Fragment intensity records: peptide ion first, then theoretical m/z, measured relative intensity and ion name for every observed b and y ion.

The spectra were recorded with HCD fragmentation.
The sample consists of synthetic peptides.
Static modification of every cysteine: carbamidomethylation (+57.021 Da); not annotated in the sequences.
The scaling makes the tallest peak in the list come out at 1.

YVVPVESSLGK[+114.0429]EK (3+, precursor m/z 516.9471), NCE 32
147.113 0.10 = y1
259.650 0.02 = y3 2+
263.139 0.75 = b2
276.155 0.07 = y2
288.161 0.02 = y4 2+
344.703 0.06 = y5 2+
362.207 0.15 = b3
431.735 0.02 = y7 2+
459.260 0.14 = b4
518.293 0.20 = y3
558.329 0.11 = b5
575.315 1.00 = y4
594.317 0.63 = y10 2+
643.851 0.24 = y11 2+
687.371 0.07 = b6
688.399 0.33 = y5
774.403 0.02 = b7
775.431 0.26 = y6
862.463 0.41 = y7
991.505 0.48 = y8
1090.574 0.16 = y9
1187.627 0.03 = y10

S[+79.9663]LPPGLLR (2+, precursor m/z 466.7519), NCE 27
278.184 0.03 = y5 2+
326.711 1.00 = y6 2+
458.309 0.01 = y4
555.361 0.24 = y5
652.414 0.19 = y6

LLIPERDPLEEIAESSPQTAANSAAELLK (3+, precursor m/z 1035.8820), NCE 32
147.113 0.12 = y1
227.175 0.72 = b2
260.197 0.14 = y2
340.259 0.16 = b3
373.281 0.08 = y3
502.324 0.08 = y4
573.361 0.10 = y5
588.835 0.05 = b10 2+
644.398 0.07 = y6
653.356 0.41 = b11 2+
657.357 0.47 = y13 2+
709.898 0.09 = b12 2+
731.430 0.13 = y7
744.389 0.03 = y15 2+
745.417 0.08 = b13 2+
837.483 0.12 = b7
845.473 0.24 = y8
916.510 0.30 = y9
987.547 0.23 = y10
1047.620 0.08 = b9
1088.595 0.39 = y11
1176.662 0.20 = b10
1192.595 0.05 = y23 2+
1216.653 0.14 = y12
1305.705 0.43 = b11
1313.706 1.00 = y13
1383.693 0.07 = y26 2+
1400.738 0.16 = y14
1418.789 0.15 = b12
1487.770 0.11 = y15
1489.826 0.12 = b13
1616.813 0.05 = y16
1618.869 0.11 = b14
1687.850 0.05 = y17
1705.901 0.07 = b15
1792.933 0.12 = b16

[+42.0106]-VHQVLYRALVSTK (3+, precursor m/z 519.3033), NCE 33
147.113 0.70 = y1
248.160 0.35 = y2
279.145 0.70 = b2
335.193 0.32 = y3
387.745 0.03 = y7 2+
407.204 0.35 = b3
434.261 0.11 = y4
469.277 0.08 = y8 2+
469.764 0.27 = b7 2+
505.283 0.68 = b8 2+
506.272 0.30 = b4
525.819 0.30 = y9 2+
547.345 0.05 = y5
561.825 0.32 = b9 2+
575.353 0.70 = y10 2+
611.359 0.14 = b10 2+
618.382 0.08 = y6
619.356 0.11 = b5
639.382 1.00 = y11 2+
654.875 0.08 = b11 2+
705.399 0.03 = b12 2+
707.912 0.41 = y12 2+
937.547 0.03 = y8
938.521 0.03 = b7
1009.558 0.03 = b8
1050.631 0.08 = y9
1122.642 0.05 = b9
1149.699 0.11 = y10

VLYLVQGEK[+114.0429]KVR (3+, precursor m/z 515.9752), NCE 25
213.160 0.13 = b2
376.223 0.03 = b3
415.746 0.01 = y6 2+
479.775 0.03 = y7 2+
529.309 0.14 = y8 2+
585.851 0.17 = y9 2+
667.383 1.00 = y10 2+
723.925 0.17 = y11 2+
830.484 0.02 = y6
958.543 0.02 = y7

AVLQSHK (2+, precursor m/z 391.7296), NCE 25
147.113 0.08 = y1
171.113 0.32 = b2
284.172 0.05 = y2
284.197 0.01 = b3
306.677 0.28 = y5 2+
356.211 0.13 = y6 2+
371.204 0.14 = y3
499.262 0.19 = y4
612.346 1.00 = y5
711.415 0.04 = y6